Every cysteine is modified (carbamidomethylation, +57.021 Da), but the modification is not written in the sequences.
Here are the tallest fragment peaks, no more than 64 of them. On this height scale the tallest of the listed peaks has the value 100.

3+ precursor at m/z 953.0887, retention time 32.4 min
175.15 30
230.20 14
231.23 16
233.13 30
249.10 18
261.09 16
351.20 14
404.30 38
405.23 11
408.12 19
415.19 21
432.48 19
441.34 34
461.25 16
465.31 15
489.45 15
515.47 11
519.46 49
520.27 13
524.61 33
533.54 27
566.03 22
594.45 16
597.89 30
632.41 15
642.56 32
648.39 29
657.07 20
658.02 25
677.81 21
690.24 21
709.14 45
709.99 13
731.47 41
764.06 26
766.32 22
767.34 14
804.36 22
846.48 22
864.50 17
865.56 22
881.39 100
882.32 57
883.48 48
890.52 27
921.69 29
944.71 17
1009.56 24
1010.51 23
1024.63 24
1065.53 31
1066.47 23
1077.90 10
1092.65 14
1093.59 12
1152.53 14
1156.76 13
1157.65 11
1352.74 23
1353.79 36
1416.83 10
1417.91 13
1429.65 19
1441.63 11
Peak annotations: 175.15 y1; 404.30 y3; 519.46 y4; 632.41 y5; 731.47 y6; 846.48 y7; 1009.56 y8; 1416.83 y11; 709.14 y11(2+); 351.20 b3; 465.31 b4; 233.13 b4(2+); 594.45 b5; 766.32 b7; 881.39 b8; 441.34 b8(2+); 1065.53 b10; 533.54 b10(2+); 1441.63 b13; 764.06 y12-H2O(2+); 648.39 b12-H2O(2+); 405.23 y3 M+1; 520.27 y4 M+1; 767.34 b7 M+1; 882.32 b8 M+1; 1066.47 b10 M+1
Match: RGHNEGDDPSM[+15.9949]TQPYM[+15.9949]YDVIDTKR (99%)
Modified residues: oxidation on M11 and oxidation on M16
Elemental formula: C118H181N35O44S2
Intensity explained: 49%
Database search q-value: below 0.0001
Protein: Multifunctional 2-oxoglutarate metabolism enzyme (kgd, A0R2B1)
Measured neutral mass: 2856.244 Da
Residues whose order the peaks leave open: R1-H3, G6-D7, P9-S10, M11-Q13, P14-M16, T22-K23

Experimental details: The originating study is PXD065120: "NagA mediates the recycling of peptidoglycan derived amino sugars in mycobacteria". The specimen is from Mycolicibacterium smegmatis. Sample conditions: material: whole cells; medium: Middlebrook 7H9; time: mid-exponential phase (OD600 0.8); genotype: wild type. Enzymatic digestion was performed using trypsin. Source instrument: Orbitrap Fusion. Fragment m/z values are accurate only to about 0.5.